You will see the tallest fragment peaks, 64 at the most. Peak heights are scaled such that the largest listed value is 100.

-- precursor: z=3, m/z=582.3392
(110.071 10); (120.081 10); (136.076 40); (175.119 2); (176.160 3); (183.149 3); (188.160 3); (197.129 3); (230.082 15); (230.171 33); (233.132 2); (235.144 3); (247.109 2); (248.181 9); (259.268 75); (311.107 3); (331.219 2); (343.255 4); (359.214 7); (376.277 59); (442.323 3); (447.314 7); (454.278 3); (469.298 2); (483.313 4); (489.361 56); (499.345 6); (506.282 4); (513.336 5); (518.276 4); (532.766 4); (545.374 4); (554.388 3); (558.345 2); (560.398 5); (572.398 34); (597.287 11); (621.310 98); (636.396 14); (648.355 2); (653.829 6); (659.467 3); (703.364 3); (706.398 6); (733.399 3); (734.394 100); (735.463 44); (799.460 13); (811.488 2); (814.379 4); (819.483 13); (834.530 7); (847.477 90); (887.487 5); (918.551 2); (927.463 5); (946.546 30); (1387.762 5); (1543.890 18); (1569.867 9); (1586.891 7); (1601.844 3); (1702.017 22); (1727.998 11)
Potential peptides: {"[TMT6plex]-EFDLLVYM[Oxidation]LK[TMT6plex]": 0.99}
Modified residues: a TMT 6/10/11-plex tag on the N-terminus, oxidation on M8 and a TMT 6/10/11-plex tag on K10
Molecular formula: C77[13C]8H135N13[15N]2O21S
Precursor mass error: +4.1 ppm
Intensity explained: 69%
Bonds covered: 9 of 9
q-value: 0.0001
Organism: Bacillus subtilis
Neutral mass: 1743.996 Da
Ions assigned:
F immonium	120.081
Y immonium	136.076
cleaved tag	230.171
int. YM[Oxidation]	311.107
a1	331.219
b1	359.214
y1	376.277
y2	489.361
b2	506.282
y3-CH4SO	572.398
b3	621.310
y3	636.396
a4	706.398
b4	734.394
y4-CH4SO	735.463
y4	799.460
a5	819.483
y5-CH4SO	834.530
b5	847.477
a6	918.551
b6	946.546

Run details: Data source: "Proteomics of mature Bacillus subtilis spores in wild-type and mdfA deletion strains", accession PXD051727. Derived from Bacillus subtilis PY79. Conditions of this sample: strain: PY79; material: mature spores; extract: high pH reversed-phase peptide fraction; fraction: 5. Enzymatic digestion was performed using trypsin. Mass spectrometer used: Orbitrap Fusion.